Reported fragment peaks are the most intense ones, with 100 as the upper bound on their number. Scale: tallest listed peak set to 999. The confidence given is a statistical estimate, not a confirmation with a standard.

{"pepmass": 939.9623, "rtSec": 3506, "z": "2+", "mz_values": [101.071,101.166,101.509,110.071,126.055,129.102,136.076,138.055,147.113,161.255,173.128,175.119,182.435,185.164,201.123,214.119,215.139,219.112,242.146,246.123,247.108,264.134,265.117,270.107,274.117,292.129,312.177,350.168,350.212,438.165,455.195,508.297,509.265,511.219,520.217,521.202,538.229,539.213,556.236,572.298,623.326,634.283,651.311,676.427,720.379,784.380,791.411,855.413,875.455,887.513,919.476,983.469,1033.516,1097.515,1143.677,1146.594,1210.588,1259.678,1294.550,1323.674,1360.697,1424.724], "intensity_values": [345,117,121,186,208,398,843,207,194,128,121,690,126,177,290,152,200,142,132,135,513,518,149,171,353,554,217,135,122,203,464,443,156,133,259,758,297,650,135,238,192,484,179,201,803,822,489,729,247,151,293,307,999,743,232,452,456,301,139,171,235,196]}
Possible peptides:
1) QYYTLLNQAPDM[Oxidation]LHR	0.99
Modifications: oxidation on M12
Monoisotopic mass: 1877.9094 Da
Intensity explained: 70%
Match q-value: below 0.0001
Source protein: Ras GTPase-activating protein-binding protein 1 (G3BP1, Q13283)
Order not fixed by the main ion series: Q1-Y2, P10-D11, M12-L13
Marked peaks: 101.07 = a1 | 110.07 = H immonium | 136.08 = Y immonium | 175.12 = y1 | 215.14 = int(TL) | 247.11 = int(YT-H2O) | 264.13 = a2 | 265.12 = int(YT) | 274.12 = b2-H2O | 292.13 = b2 | 312.18 = y2 | 438.17 = b3-NH3 | 455.20 = b3 | 508.30 = y4-CH4SO | 538.23 = b4-H2O | 539.21 = b4-NH3 | 556.24 = b4 | 572.30 = y4 | 623.33 = y5-CH4SO | 651.31 = b5-H2O | 720.38 = y6-CH4SO | 784.38 = y6 | 791.41 = y7-CH4SO | 855.41 = y7 | 919.48 = y8-CH4SO | 983.47 = y8 | 1033.52 = y9-CH4SO | 1097.52 = y9 | 1146.59 = y10-CH4SO | 1210.59 = y10 | 1259.68 = y11-CH4SO | 1323.67 = y11 | 1424.72 = y12

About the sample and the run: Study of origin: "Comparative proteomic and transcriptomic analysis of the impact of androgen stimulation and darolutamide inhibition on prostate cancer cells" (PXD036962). Source organism: Homo sapiens. Experimental condition: strain: VCaP; material: prostate cancer cell line. Peptides were generated by digestion with trypsin. The fragmentation method was HCD, and the measurements were made on Q Exactive Plus.